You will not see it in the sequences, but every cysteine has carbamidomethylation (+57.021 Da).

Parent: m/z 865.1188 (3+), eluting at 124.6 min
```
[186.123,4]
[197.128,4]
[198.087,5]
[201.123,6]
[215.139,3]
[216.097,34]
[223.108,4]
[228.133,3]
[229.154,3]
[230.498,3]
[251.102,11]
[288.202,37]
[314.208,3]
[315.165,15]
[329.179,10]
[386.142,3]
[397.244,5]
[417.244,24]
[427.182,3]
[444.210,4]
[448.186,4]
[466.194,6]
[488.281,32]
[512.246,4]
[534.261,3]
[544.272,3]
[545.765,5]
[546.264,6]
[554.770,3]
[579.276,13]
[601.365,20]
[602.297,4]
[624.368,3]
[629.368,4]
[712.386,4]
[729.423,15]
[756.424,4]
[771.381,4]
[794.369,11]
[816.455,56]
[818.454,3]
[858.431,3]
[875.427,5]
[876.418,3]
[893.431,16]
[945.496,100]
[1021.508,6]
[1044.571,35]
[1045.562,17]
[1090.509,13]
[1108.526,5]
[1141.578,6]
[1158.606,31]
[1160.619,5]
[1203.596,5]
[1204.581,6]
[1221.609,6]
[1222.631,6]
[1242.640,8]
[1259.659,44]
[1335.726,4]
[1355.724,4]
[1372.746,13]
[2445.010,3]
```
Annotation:
288.202	y2
417.244	y3
488.281	y4
601.365	y5
729.423	y6
816.455	y7
945.496	y8
1044.571	y9
1158.606	y10
1259.659	y11
1372.746	y12
251.102	b2
466.194	b4
579.276	b5
794.369	b7
893.431	b8
1108.526	b10
1221.609	b11
1141.578	y10-NH3
1242.640	y11-NH3
1355.724	y12-NH3
448.186	b4-H2O
875.427	b8-H2O
1090.509	b10-H2O
1203.596	b11-H2O
1204.581	b11-NH3
223.108	a2
197.128	int IT-H2O
198.087	int SQ-H2O
201.123	int LS
215.139	int IT
216.097	int SQ
228.133	int QV
314.208	int SLI
315.165	int SQV
329.179	int SQL
444.210	int TNVE
Proposed peptide: YSSQLSQVQSLITNVESQLAEIR (secure, 99%)
Modifications: none; Mass error: -1.9 ppm; Matched intensity: 84%

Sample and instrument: The sample was sourced from Homo sapiens. Proteolytic enzyme: trypsin. MS/MS on Q Exactive, fragmentation by HCD.